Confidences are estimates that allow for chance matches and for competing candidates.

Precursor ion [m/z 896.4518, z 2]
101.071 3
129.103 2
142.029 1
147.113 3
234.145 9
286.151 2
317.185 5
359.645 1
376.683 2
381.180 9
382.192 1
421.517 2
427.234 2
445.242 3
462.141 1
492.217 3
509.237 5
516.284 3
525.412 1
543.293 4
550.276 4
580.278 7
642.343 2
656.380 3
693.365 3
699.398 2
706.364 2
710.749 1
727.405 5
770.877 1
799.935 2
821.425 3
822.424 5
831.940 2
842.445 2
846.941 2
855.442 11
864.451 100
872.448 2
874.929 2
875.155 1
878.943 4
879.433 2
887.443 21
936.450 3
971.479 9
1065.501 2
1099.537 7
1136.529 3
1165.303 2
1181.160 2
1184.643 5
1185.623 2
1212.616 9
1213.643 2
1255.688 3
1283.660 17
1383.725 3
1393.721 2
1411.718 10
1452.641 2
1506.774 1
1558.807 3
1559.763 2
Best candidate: ERGTVLAEDQLAQM(+15.99)SK
Confidence in the match: almost certain
Next best: nothing close
Modifications: oxidation on M14
Precursor mass error: +3.2 ppm
Backbone bonds with an ion: 13 of 15
Source protein: Vacuolar-sorting protein SNF8 (SNF8, Q96H20)
Protein positions: 23-38
Organism: Homo sapiens
Observed mass: 1790.889 Da
Fragment assignments:
| m/z | ion |
|---|---|
| 101.071 | Q immonium |
| 129.103 | y1-H2O |
| 147.113 | y1 |
| 234.145 | y2 |
| 286.151 | b2 |
| 317.185 | y3-CH4SO |
| 381.180 | y3 |
| 445.242 | y4-CH4SO |
| 492.217 | y4-NH3 |
| 509.237 | y4 |
| 543.293 | b5 |
| 550.276 | b10 2+ |
| 580.278 | y5 |
| 642.343 | b12 2+ |
| 656.380 | b6 |
| 693.365 | y6 |
| 706.364 | b13 2+ |
| 727.405 | b7 |
| 770.877 | b14-H2O 2+ |
| 799.935 | y15-CH4SO 2+ |
| 821.425 | y7 |
| 831.940 | y15 2+ |
| 864.451 | parent-CH4SO 2+ |
| 872.448 | y8-CH4SO |
| 887.443 | parent-H2O 2+ |
| 936.450 | y8 |
| 971.479 | b9 |
| 1065.501 | y9 |
| 1099.537 | b10 |
| 1136.529 | y10 |
| 1185.623 | y11-CH4SO |
| 1212.616 | b11 |
| 1283.660 | b12 |
| 1383.725 | a13 |
| 1393.721 | b13-H2O |
| 1411.718 | b13 |
| 1506.774 | y14 |

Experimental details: The biological source of the sample is Homo sapiens. Cleaved with trypsin. The spectra were recorded with HCD fragmentation.